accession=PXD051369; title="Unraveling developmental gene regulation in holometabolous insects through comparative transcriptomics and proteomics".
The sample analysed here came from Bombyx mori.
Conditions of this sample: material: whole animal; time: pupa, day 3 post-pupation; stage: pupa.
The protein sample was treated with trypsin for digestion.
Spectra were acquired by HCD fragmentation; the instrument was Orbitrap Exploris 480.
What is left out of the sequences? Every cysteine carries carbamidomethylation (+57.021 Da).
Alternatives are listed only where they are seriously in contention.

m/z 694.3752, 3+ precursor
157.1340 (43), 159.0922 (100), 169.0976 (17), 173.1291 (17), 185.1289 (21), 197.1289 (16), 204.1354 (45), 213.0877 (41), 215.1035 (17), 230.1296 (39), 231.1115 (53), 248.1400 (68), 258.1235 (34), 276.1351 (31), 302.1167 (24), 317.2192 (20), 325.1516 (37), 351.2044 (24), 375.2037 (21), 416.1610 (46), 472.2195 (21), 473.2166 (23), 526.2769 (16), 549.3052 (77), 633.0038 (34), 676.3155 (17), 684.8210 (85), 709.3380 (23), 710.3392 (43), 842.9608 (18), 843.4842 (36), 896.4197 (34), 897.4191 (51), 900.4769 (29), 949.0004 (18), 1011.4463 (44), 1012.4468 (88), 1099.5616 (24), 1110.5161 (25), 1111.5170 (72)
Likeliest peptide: LAPDLNEDELKDVVNVIGK
Assignment confidence: good
Other candidates: none in contention
Chemical formula: C91H153N23O32; Explained intensity: 15%; Backbone bonds with an ion: 5 of 18
Identified fragments:
| m/z | ion |
|---|---|
| 157.1340 | a2 |
| 185.1289 | b2 |
| 204.1354 | y2 |
| 317.2192 | y3 |
| 633.0038 | y17 3+ |
| 842.9608 | y15 2+ |
| 900.4769 | y16 2+ |
| 949.0004 | y17 2+ |